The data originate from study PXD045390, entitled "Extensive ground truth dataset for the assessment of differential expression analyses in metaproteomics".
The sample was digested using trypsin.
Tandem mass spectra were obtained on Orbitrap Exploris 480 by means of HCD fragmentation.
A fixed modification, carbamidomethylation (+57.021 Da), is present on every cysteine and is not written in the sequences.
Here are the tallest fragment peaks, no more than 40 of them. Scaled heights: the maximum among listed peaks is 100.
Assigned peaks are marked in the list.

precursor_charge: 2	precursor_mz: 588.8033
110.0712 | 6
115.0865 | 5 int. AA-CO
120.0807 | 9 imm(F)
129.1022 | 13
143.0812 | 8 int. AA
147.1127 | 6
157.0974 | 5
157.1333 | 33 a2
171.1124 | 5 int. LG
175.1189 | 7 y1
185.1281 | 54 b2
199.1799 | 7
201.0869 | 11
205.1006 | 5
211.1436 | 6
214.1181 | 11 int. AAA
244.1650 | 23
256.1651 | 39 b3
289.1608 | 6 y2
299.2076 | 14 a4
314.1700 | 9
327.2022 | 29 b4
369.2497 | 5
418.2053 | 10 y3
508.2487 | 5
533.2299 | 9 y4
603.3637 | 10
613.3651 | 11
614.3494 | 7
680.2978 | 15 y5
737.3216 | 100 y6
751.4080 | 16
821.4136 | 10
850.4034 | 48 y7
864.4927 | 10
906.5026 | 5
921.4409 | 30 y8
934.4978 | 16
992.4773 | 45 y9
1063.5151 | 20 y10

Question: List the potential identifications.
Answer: IAAALGFDENR, almost certain

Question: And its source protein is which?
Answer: Phosphoserine phosphatase (serB, Q1ME88, Rhizobium johnstonii), residues 185 to 195.

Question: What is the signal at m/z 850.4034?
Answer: The signal at m/z 850.4034 corresponds to y7, namely the last 7 residues (LGFDENR), charge 1+.